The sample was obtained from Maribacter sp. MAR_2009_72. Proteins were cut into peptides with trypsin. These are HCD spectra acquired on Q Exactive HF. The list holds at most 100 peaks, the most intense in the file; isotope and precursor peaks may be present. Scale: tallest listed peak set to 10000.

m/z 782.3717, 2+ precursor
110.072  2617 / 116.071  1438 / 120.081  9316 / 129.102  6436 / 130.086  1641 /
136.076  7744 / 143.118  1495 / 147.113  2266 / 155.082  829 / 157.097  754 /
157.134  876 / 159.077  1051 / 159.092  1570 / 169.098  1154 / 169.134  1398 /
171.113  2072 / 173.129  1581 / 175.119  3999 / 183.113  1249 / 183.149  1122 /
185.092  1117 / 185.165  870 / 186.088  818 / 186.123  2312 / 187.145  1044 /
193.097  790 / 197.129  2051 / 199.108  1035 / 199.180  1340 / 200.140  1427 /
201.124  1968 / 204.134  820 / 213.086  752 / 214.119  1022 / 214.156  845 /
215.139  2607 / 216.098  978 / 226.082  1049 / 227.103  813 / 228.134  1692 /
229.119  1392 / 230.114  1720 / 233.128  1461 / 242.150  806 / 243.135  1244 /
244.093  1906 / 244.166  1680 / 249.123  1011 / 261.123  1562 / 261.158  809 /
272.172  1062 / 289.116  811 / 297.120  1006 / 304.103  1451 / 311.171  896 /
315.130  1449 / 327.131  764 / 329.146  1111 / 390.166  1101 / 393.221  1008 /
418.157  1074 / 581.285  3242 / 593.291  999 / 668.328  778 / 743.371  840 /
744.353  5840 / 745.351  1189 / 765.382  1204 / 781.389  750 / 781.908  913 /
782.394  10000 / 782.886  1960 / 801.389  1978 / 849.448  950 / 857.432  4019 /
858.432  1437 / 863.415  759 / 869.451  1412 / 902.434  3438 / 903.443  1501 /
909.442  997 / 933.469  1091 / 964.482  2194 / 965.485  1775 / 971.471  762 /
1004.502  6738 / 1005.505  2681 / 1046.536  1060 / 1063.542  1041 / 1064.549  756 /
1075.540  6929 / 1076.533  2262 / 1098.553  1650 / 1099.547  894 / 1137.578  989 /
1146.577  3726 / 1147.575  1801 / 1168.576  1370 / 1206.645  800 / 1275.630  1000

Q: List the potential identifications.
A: SSNEAAFLYGMFAR
Confidence: 90%

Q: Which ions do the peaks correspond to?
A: 175.119 y1+, 393.221 y3+, 581.285 y5+, 744.353 y6+, 857.432 y7+, 1004.502 y8+, 1075.540 y9+, 1146.577 y10+, 1275.630 y11+, 289.116 b3+, 418.157 b4+, 261.123 a3+, 297.120 int(NEA-H2O), 315.130 int(NEA), 120.081 imm. F, 136.076 imm. Y, 745.351 y6+ iso1, 858.432 y7+ iso1, 1005.505 y8+ iso1, 1147.575 y10+ iso1
Another precursor seems to contribute: NVDLMGLPYENPVTGGSVYYR/3 at m/z 782.05, with 214.119 b2+, 329.146 b3+, 743.371 b7+, 801.389 y7+, 902.434 y8+, 1098.553 y10+